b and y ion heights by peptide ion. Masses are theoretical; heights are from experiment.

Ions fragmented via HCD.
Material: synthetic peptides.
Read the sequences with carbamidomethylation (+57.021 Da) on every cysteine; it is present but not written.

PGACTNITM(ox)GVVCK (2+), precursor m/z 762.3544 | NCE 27
147.113=0.160 <y1>
155.081=0.220 <b2>
226.119=0.320 <b3>
307.143=1.000 <y2>
386.149=0.310 <b4>
406.212=0.590 <y3>
487.197=0.130 <b5>
505.280=0.080 <y4>
562.302=0.270 <y5>
601.240=0.190 <b6>
649.799=0.090 <y11^2>
685.317=0.050 <y12^2>
709.337=0.200 <y6>
713.828=0.040 <y13^2>
714.324=0.440 <b7>
810.385=0.830 <y7>
815.372=0.130 <b8>
923.469=0.260 <y8>
962.407=0.080 <b9>
1019.428=0.130 <b10>
1037.512=0.300 <y9>
1118.497=0.340 <b11>
1138.559=0.370 <y10>
1217.565=0.410 <b12>
1298.590=0.240 <y11>
1369.627=0.140 <y12>
1377.596=0.050 <b13>
1426.649=0.160 <y13>

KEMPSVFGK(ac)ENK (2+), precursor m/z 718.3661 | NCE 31
147.113=0.050 <y1>
258.145=0.100 <b2>
261.156=0.110 <y2>
389.185=0.330 <b3>
390.198=0.060 <y3>
486.238=0.010 <b4>
524.277=0.160 <y9^2>
560.304=0.050 <y4>
573.270=0.020 <b5>
589.797=0.110 <y10^2>
617.325=0.200 <y5>
654.319=0.020 <y11^2>
672.339=0.070 <b6>
764.394=0.290 <y6>
819.407=0.050 <b7>
863.462=0.090 <y7>
876.428=0.010 <b8>
950.494=0.140 <y8>
1046.534=0.040 <b9>
1047.547=1.000 <y9>
1175.577=0.070 <b10>
1178.587=0.300 <y10>
1289.620=0.060 <b11>
1307.630=0.160 <y11>

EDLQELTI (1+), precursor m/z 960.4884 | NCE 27
233.150=0.150 <y2>
245.077=0.260 <b2>
358.161=0.320 <b3>
486.219=0.590 <b4>
603.335=0.060 <y5>
615.262=1.000 <b5>
728.346=0.480 <b6>
829.394=0.230 <b7>

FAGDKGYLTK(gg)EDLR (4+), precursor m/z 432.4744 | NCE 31
175.119=0.170 <y1>
219.113=0.170 <b2>
288.203=1.000 <y2>
387.709=0.080 <y5^2>
391.161=0.020 <b4>
403.230=0.300 <y3>
438.233=0.080 <y6^2>
477.240=0.020 <b9^2>
484.588=0.100 <y11^3>
494.775=0.020 <y7^2>
503.595=0.010 <y12^3>
532.273=0.570 <y4>
668.865=0.010 <y10^2>
726.378=0.050 <y11^2>
739.341=0.040 <b7>
754.889=0.010 <y12^2>
774.410=0.090 <y5>
852.425=0.030 <b8>
875.458=0.070 <y6>
1151.605=0.010 <y8>

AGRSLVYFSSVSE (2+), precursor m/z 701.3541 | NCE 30
148.060=0.200 <y1>
235.092=1.000 <y2>
334.161=0.070 <y3>
374.211=0.090 <b7^2>
447.745=0.240 <b8^2>
485.283=0.080 <b5>
491.261=0.070 <b9^2>
508.225=0.040 <y5>
534.777=0.040 <b10^2>
584.352=0.390 <b6>
627.828=0.070 <b12^2>
747.415=0.490 <b7>
894.483=0.250 <b8>
981.515=0.190 <b9>
1068.547=0.400 <b10>
1167.616=0.380 <b11>
1254.648=0.040 <b12>
1273.642=0.030 <y11>

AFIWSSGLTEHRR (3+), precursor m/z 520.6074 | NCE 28
175.119=0.010 <y1>
219.113=0.210 <b2>
332.197=0.040 <b3>
434.741=0.020 <y7^2>
468.279=0.010 <y3>
478.257=0.050 <y8^2>
521.773=0.390 <y9^2>
614.813=1.000 <y10^2>
615.301=0.600 <b11^2>
671.355=0.640 <y11^2>
744.889=0.020 <y12^2>

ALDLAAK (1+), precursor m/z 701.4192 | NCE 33
147.113=0.130 <y1>
185.128=0.130 <b2>
218.150=0.240 <y2>
289.187=0.320 <y3>
300.155=1.000 <b3>
402.271=0.230 <y4>
413.239=0.280 <b4>
484.277=0.230 <b5>
517.298=0.170 <y5>
555.314=0.060 <b6>
630.382=0.020 <y6>

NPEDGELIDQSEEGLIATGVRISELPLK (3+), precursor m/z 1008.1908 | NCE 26
147.113=0.030 <y1>
212.103=0.110 <b2>
341.146=0.100 <b3>
357.250=0.150 <y3>
456.173=0.120 <b4>
470.334=0.080 <y4>
513.194=0.030 <b5>
556.345=0.010 <y10^2>
606.869=0.030 <y11^2>
642.237=0.180 <b6>
642.388=0.080 <y12^2>
698.930=0.040 <y13^2>
755.321=0.190 <b7>
755.472=0.030 <y14^2>
783.983=0.080 <y15^2>
848.504=0.070 <y16^2>
868.405=0.150 <b8>
913.025=0.060 <y17^2>
956.541=0.210 <y18^2>
983.432=0.060 <b9>
1020.570=0.240 <y19^2>
1078.084=1.000 <y20^2>
1111.490=0.030 <b10>
1134.626=0.660 <y21^2>
1191.168=0.430 <y22^2>
1212.731=0.020 <y11>
1255.689=0.110 <y23^2>
1277.119=0.040 <b24^2>
1283.768=0.060 <y12>
1284.200=0.330 <y24^2>
1333.661=0.030 <b25^2>
1341.714=0.400 <y25^2>
1396.852=0.010 <y13>

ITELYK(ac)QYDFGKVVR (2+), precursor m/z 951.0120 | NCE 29
175.119=0.310 <y1>
215.139=0.270 <b2>
274.187=0.190 <y2>
344.182=0.800 <b3>
373.256=0.240 <y3>
457.266=0.290 <b4>
501.351=0.040 <y4>
558.372=0.240 <y5>
620.329=0.050 <b5>
641.351=0.150 <y10^2>
705.441=0.660 <y6>
722.883=0.230 <y11^2>
779.425=0.300 <y12^2>
790.435=0.120 <b6>
820.468=0.430 <y7>
843.946=0.190 <y13^2>
894.470=0.210 <y14^2>
918.493=0.100 <b7>
983.531=0.800 <y8>
1111.589=1.000 <y9>
1281.695=0.830 <y10>
1444.758=0.470 <y11>
1557.842=0.090 <y12>
1686.885=0.030 <y13>

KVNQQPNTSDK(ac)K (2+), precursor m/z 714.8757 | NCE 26
147.113=0.120 <y1>
228.171=0.040 <b2>
317.218=0.870 <y2>
342.214=0.090 <b3>
432.245=0.040 <y3>
470.272=0.040 <b4>
519.277=0.100 <y4>
598.331=0.380 <b5>
601.294=0.090 <y10^2>
620.325=0.040 <y5>
641.823=0.040 <b11^2>
650.828=0.040 <y11^2>
734.368=0.030 <y6>
809.426=0.030 <b7>
831.421=1.000 <y7>
910.474=0.040 <b8>
959.479=0.110 <y8>
1087.538=0.050 <y9>
1112.533=0.690 <b10>
1201.581=0.260 <y10>
1282.639=0.210 <b11>
1300.649=0.180 <y11>

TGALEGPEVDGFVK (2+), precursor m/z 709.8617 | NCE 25
147.113=0.040 <y1>
159.076=0.120 <b2>
230.114=0.650 <b3>
246.181=0.050 <y2>
343.198=0.250 <b4>
393.250=0.010 <y3>
445.735=0.020 <y8^2>
450.271=0.110 <y4>
472.240=0.320 <b5>
474.245=0.040 <y9^2>
529.262=0.080 <b6>
538.767=0.030 <y10^2>
565.298=0.090 <y5>
595.309=0.140 <y11^2>
630.827=0.040 <y12^2>
664.366=0.050 <y6>
793.409=0.010 <y7>
854.425=0.020 <b9>
890.462=0.390 <y8>
947.483=1.000 <y9>
969.452=0.010 <b10>
1076.526=0.510 <y10>
1173.542=0.010 <b12>
1189.610=0.100 <y11>
1260.647=0.020 <y12>
1272.611=0.010 <b13>